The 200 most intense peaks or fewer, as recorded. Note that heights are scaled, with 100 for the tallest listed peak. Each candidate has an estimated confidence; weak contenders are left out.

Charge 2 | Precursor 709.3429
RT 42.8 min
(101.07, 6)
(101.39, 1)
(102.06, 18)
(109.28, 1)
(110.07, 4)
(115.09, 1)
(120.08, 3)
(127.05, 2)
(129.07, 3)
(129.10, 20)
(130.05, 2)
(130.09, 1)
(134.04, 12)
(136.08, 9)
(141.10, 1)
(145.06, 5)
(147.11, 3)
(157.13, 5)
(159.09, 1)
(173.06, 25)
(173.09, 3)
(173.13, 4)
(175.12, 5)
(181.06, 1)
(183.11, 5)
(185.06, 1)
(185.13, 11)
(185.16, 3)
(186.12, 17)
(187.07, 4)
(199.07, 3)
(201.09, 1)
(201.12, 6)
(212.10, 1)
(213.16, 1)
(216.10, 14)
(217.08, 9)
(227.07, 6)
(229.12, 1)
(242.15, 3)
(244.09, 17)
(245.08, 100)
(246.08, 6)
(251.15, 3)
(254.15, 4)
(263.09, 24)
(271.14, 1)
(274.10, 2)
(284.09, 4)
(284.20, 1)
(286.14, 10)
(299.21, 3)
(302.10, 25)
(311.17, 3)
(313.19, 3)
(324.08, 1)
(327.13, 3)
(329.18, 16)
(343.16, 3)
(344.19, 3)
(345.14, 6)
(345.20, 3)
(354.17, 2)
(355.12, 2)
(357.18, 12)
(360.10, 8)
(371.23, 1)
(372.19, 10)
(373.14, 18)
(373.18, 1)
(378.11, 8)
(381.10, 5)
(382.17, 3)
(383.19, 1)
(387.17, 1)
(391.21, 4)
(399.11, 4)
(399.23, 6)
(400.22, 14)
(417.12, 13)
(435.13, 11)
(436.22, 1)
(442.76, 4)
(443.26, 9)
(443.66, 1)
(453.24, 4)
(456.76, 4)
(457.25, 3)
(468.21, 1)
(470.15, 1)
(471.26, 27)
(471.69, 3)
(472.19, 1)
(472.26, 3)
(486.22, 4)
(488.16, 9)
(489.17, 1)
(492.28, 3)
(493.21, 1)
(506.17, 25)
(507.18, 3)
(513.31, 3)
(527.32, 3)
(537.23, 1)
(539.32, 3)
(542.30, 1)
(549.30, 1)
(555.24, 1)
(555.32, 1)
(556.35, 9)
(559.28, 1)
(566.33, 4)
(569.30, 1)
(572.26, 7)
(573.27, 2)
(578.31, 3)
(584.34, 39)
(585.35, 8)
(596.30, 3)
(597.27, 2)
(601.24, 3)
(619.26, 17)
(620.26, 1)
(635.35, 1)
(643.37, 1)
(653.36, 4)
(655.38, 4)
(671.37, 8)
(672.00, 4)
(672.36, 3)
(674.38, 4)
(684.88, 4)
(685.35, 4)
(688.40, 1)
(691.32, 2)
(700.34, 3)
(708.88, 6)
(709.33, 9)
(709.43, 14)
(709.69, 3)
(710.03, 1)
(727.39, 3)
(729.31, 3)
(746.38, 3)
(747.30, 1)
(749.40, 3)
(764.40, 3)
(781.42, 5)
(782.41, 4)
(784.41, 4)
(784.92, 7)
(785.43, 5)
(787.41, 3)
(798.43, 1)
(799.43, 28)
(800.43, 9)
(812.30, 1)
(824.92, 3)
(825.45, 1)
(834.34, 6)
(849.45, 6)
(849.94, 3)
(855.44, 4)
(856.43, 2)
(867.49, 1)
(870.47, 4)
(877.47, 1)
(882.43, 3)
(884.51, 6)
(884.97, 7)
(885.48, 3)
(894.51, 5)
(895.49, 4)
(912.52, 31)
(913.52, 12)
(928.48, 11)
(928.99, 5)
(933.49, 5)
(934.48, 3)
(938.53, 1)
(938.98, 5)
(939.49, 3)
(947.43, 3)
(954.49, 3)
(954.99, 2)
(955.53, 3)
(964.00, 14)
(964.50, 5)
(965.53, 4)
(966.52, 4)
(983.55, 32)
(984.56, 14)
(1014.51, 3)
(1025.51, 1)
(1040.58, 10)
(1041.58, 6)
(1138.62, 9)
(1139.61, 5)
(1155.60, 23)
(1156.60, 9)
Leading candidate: GKGEVLSQLAGDED
Match confidence: high
Modified residues: none; Elemental formula: C58H96N16O25; Theoretical neutral mass: 1416.6733 Da; Error: -1.4 ppm; Bond coverage: 11 of 13; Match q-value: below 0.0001; From protein: DUF112 domain-containing protein (Pden_0306, A1AYS6); Species: Paracoccus denitrificans; Measured neutral mass: 1416.671 Da; Order not fixed by the main ion series: G1-K2, G3-E4
Peak identities:
134.04 → y1
263.09 → y2
378.11 → y3
435.13 → y4
506.17 → y5
619.26 → y6
834.34 → y8
947.43 → y9
186.12 → b2
372.19 → b4
471.26 → b5
584.34 → b6
671.37 → b7
799.43 → b8
400.22 → b8++
912.52 → b9
456.76 → b9++
983.55 → b10
492.28 → b10++
1040.58 → b11
1155.60 → b12
578.31 → b12++
245.08 → y2-H2O
360.10 → y3-H2O
417.12 → y4-H2O
488.16 → y5-H2O
601.24 → y6-H2O
729.31 → y7-H2O
354.17 → b4-H2O
453.24 → b5-H2O
566.33 → b6-H2O
653.36 → b7-H2O
781.42 → b8-H2O
782.41 → b8-NH3
391.21 → b8-H2O++
894.51 → b9-H2O
895.49 → b9-NH3
965.53 → b10-H2O
966.52 → b10-NH3
569.30 → b12-H2O++
344.19 → a4
443.26 → a5
556.35 → a6
643.37 → a7
700.34 → precursor-H2O++
129.07 → internal AG
145.06 → internal GD-CO
157.13 → internal LA-CO
173.06 → internal GD
173.13 → internal LS-CO
183.11 → internal LS-H2O
185.13 → internal LA
185.16 → internal VL-CO
187.07 → internal GE
201.12 → internal LS
213.16 → internal VL
216.10 → internal SQ
229.12 → internal EV
242.15 → internal QL
244.09 → internal AGD
284.09 → internal GDE-H2O
286.14 → internal GEV
302.10 → internal GDE
311.17 → internal LSQ-H2O
313.19 → internal QLA
329.18 → internal LSQ
357.18 → internal LAGD
373.14 → internal AGDE
101.07 → Imm-Q
102.06 → Imm-E
246.08 → y2-H2O isotope
472.26 → b5 isotope
489.17 → y5-H2O isotope
507.18 → y5 isotope
585.35 → b6 isotope
620.26 → y6 isotope
800.43 → b8 isotope
913.52 → b9 isotope
984.56 → b10 isotope
1041.58 → b11 isotope
1156.60 → b12 isotope

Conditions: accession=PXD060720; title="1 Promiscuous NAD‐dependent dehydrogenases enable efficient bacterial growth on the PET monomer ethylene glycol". The sample material stems from Paracoccus denitrificans SD1. Experimental condition: material: cells. Protease: trypsin. The instrument was Orbitrap Exploris 480, and the fragmentation method was HCD.